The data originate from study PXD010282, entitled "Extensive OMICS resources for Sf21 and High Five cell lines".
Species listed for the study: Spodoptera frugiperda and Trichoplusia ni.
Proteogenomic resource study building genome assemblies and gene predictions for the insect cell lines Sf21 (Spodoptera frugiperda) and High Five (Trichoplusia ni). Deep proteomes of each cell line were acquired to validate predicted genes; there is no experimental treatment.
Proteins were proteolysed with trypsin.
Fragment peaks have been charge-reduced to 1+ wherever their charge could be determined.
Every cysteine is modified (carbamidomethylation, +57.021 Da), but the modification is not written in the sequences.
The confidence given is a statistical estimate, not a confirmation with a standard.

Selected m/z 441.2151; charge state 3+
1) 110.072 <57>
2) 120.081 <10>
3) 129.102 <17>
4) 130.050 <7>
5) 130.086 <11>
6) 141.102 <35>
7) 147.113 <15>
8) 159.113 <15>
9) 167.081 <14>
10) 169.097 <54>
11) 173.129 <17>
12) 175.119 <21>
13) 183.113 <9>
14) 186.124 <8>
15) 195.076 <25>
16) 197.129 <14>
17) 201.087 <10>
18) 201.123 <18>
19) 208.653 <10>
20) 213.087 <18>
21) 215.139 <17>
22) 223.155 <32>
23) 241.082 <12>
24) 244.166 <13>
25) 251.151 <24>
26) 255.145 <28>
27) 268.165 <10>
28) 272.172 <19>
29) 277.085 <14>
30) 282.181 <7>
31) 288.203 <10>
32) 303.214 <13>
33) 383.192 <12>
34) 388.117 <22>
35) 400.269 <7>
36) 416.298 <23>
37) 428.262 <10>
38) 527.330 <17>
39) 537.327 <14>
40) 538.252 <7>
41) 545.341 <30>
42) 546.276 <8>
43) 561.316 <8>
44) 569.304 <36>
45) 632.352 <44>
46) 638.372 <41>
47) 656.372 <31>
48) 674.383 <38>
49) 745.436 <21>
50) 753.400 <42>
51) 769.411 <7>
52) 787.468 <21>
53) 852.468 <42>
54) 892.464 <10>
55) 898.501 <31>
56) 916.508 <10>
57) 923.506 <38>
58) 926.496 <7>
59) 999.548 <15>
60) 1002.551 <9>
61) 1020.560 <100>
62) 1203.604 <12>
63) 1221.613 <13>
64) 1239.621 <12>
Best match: EEM[+15.9949]ELEEIRK (low) / EEM[+15.9949]ELEELRK (low)
Mass alone cannot separate the I and L versions.
Precursor neutral mass: 1320.623 Da
Labelled peaks (first sequence):
1) 110.072 <57> "unknown"
2) 120.081 <10> "unknown"
3) 129.102 <17> "y1-18"
4) 130.050 <7> "unknown"
5) 130.086 <11> "y1-17"
6) 141.102 <35> "unknown"
7) 147.113 <15> "y1"
8) 159.113 <15> "unknown"
9) 167.081 <14> "unknown"
10) 169.097 <54> "unknown"
11) 173.129 <17> "unknown"
12) 175.119 <21> "unknown"
13) 183.113 <9> "unknown"
14) 186.124 <8> "unknown"
15) 195.076 <25> "unknown"
16) 197.129 <14> "unknown"
17) 201.087 <10> "unknown"
18) 201.123 <18> "unknown"
19) 208.653 <10> "y3^2"
20) 213.087 <18> "unknown"
21) 215.139 <17> "unknown"
22) 223.155 <32> "unknown"
23) 241.082 <12> "b2-18"
24) 244.166 <13> "unknown"
25) 251.151 <24> "unknown"
26) 255.145 <28> "unknown"
27) 268.165 <10> "unknown"
28) 272.172 <19> "unknown"
29) 277.085 <14> "unknown"
30) 282.181 <7> "unknown"
31) 288.203 <10> "unknown"
32) 303.214 <13> "y2"
33) 383.192 <12> "unknown"
34) 388.117 <22> "b3-18"
35) 400.269 <7> "unknown"
36) 416.298 <23> "y3"
37) 428.262 <10> "unknown"
38) 527.330 <17> "y4-18"
39) 537.327 <14> "unknown"
40) 538.252 <7> "unknown"
41) 545.341 <30> "y4"
42) 546.276 <8> "unknown"
43) 561.316 <8> "unknown"
44) 569.304 <36> "unknown"
45) 632.352 <44> "unknown"
46) 638.372 <41> "unknown"
47) 656.372 <31> "y5-18"
48) 674.383 <38> "y5"
49) 745.436 <21> "unknown"
50) 753.400 <42> "unknown"
51) 769.411 <7> "unknown"
52) 787.468 <21> "y6"
53) 852.468 <42> "unknown"
54) 892.464 <10> "unknown"
55) 898.501 <31> "y7-18"
56) 916.508 <10> "y7"
57) 923.506 <38> "unknown"
58) 926.496 <7> "unknown"
59) 999.548 <15> "y8-64"
60) 1002.551 <9> "unknown"
61) 1020.560 <100> "unknown"
62) 1203.604 <12> "unknown"
63) 1221.613 <13> "unknown"
64) 1239.621 <12> "unknown"